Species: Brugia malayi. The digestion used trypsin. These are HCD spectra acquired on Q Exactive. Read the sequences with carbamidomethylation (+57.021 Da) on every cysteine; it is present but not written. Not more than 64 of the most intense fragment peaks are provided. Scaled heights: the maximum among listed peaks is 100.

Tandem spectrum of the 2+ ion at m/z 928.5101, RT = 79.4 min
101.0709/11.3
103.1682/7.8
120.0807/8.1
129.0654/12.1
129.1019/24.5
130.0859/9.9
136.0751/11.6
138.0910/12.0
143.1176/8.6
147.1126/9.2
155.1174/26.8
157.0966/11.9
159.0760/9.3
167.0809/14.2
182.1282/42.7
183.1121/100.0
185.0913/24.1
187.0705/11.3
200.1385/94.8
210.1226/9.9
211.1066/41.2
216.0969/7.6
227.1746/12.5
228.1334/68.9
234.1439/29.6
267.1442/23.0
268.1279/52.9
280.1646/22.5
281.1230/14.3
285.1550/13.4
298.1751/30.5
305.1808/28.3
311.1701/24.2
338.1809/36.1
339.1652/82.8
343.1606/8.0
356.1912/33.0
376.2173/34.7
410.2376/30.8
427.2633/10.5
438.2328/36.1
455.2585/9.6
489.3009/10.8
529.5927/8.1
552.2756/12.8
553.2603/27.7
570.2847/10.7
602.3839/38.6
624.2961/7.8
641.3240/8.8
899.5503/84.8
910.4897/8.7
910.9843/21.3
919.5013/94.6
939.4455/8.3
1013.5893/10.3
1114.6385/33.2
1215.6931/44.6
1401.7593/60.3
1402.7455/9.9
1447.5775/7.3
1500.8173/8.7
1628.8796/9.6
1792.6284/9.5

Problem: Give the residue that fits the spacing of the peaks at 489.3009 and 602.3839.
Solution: Subtraction gives 113.0830, which matches the residue mass of leucine or isoleucine (L/I) (113.0841).

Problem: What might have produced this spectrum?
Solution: {"QVGAVDATTNPSILLAASK": "99%"}

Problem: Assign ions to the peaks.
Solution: 200.1385 a2, 919.5013 precursor-H2O++, 899.5503 y9, 339.1652 b4-NH3, 228.1334 b2, 1401.7593 y14, 268.1279 b3-NH3, 1215.6931 y12, 211.1066 b2-NH3, 602.3839 y6, 338.1809 b4-H2O, 438.2328 b5-NH3, 376.2173 y4, 1114.6385 y11, 356.1912 b4, 298.1751 int(PSI), 234.1439 y2, 305.1808 y3, 553.2603 b6-NH3, 129.1019 y1-H2O, 185.0913 int(PS), 267.1442 b3-H2O, 280.1646 int(PSI-H2O), 167.0809 int(PS-H2O), 285.1550 b3, 552.2756 b6-H2O, 227.1746 int(IL), 129.0654 int(GA), 157.0966 int(VG), 101.0709 a1, 187.0705 int(DA), 489.3009 y5, 570.2847 b6, 427.2633 a5, 1013.5893 y10, 130.0859 y1-NH3, 210.1226 b2-H2O, 1628.8796 y17, 455.2585 b5, 159.0760 int(AS), 147.1126 y1, 641.3240 b7, 1500.8173 y15, 939.4455 b10-H2O, 343.1606 int(GAVD), 624.2961 b7-NH3, 216.0969 int(TN)

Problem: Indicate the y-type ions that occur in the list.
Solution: y1, y2, y3, y4, y5, y6, y9, y10, y11, y12, y14, y15 and y17.

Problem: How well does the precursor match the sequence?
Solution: Computed m/z 928.5098, giving +0.3 ppm error.

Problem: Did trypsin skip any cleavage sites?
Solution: It has none.